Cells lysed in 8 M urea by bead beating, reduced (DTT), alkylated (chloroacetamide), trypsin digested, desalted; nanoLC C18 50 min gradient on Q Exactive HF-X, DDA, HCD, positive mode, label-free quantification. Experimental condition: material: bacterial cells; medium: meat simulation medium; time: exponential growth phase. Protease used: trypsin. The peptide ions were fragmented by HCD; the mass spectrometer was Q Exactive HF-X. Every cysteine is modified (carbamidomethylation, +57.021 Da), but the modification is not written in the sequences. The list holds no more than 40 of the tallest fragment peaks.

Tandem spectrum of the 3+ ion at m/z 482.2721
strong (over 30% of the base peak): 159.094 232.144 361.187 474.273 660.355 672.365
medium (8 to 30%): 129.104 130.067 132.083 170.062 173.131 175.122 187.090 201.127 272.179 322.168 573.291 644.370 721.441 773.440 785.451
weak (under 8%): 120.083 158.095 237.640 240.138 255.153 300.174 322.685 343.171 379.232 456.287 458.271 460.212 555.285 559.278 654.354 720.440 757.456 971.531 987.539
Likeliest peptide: LSEKDVIWLEGR - confident
Modifications: none
Error: +15.4 ppm
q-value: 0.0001
Protein: Corrinoid adenosyltransferase (pduO, A0A1D2KHX5)
Protein positions: 84-95
Protein's organism: Brochothrix thermosphacta
Measured neutral mass: 1443.794 Da
Residues the ladder does not order: L1-S2, E3-K4
Labelled peaks: y1-NH3+ (158.095), W immonium (159.094), a2+ (173.131), y1+ (175.122), b2+ (201.127), y2+ (232.144), y4++ (237.640), int IW-CO (272.179), int IW (300.174), y5-NH3++ (322.168), y3+ (361.187), int KDVI (456.287), b4+ (458.271), int SEKD (460.212), y4+ (474.273), b5-H2O+ (555.285), b5+ (573.291), a6+ (644.370), b6-H2O+ (654.354), y5+ (660.355), b6+ (672.365), a7+ (757.456), y6+ (773.440), b7+ (785.451), b8+ (971.531), y8+ (987.539)